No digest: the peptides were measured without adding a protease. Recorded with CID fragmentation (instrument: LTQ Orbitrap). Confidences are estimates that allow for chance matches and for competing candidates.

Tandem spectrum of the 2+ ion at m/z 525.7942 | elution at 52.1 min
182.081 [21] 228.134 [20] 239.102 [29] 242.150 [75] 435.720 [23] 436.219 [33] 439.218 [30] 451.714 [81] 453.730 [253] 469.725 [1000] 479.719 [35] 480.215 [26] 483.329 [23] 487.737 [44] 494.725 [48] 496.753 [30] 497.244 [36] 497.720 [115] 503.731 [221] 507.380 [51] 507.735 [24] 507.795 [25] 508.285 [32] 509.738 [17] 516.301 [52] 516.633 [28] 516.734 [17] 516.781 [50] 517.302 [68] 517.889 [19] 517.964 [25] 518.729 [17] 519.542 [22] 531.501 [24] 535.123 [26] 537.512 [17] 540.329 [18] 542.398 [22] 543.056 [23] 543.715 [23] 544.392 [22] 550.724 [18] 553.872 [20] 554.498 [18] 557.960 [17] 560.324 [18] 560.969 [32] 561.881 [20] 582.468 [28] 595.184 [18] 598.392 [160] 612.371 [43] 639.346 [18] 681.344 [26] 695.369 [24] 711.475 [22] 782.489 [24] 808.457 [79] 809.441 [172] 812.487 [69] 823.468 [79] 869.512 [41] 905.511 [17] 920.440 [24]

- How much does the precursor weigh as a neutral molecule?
  1049.574 Da; that is (m/z − 1.00728) times 2.

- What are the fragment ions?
  182.081,y1
239.102,y2
242.150,b2
439.218,y4
483.329,b4
612.371,b5
681.344,y6
809.441,y7
812.487,b7
869.512,b8

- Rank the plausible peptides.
  - LQKIESLGY	99%

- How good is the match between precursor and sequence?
  From the calculated m/z, 525.7951, an error of -1.8 ppm follows.